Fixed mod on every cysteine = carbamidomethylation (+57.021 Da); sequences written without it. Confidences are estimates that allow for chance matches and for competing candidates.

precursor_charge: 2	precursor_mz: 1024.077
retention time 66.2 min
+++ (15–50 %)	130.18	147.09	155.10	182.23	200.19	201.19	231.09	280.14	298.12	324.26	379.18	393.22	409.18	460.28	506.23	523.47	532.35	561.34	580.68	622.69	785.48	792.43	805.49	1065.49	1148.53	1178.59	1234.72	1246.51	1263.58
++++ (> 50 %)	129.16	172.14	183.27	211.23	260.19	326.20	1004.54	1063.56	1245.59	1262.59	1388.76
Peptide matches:
- QAPLIIRPDSGNPLDTVLK	99%
Mods: none; Cleavages seen: 9 of 18; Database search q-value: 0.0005; Protein match: Nicotinamide phosphoribosyltransferase (NAMPT, P43490); Location: 305-323; Neutral mass: 2046.139 Da; Specificity: one end was not made by the enzyme; Residues the ladder does not order: Q1-A2, P3-I5, I6-R7, P8-D9, S10-G11, P13-D15, T16-V17
Identified fragments:
129.16: y1-H2O
147.09: y1
172.14: a2
200.19: b2
260.19: y2
280.14: b3-NH3
393.22: b4-NH3
460.28: y4
506.23: b5-NH3
523.47: b5
785.48: y7
792.43: b7
1004.54: b9
1148.53: b11
1234.72: a12
1245.59: b12-NH3
1246.51: b12-NH3 iso1
1262.59: b12
1263.58: b12 iso1

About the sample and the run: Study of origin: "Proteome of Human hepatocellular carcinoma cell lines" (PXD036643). In terms of species, the sample is from Homo sapiens. Proteomic profiling of nine commonly used hepatocellular carcinoma cell lines, with each cell line's digest fractionated by high-pH reversed-phase chromatography into six fractions and analysed by data-dependent LC-MS/MS. The aim is a proteome overview of the cell lines and a spectral library for DIA quantification. The runs here are the six fractions of one replicate of the HCCLM3 cell line. The sample: run type: fraction series; strain: HCCLM3; material: cultured cells; health: hepatocellular carcinoma; medium: DMEM with 10% fetal bovine serum; extract: whole-cell lysate tryptic peptides, high-pH reversed-phase fractionated; fraction: 6. Proteins were subjected to digestion with trypsin. The fragmentation method was HCD, and the measurements were made on Q Exactive HF. Expect fragment mass errors of up to 0.5 m/z.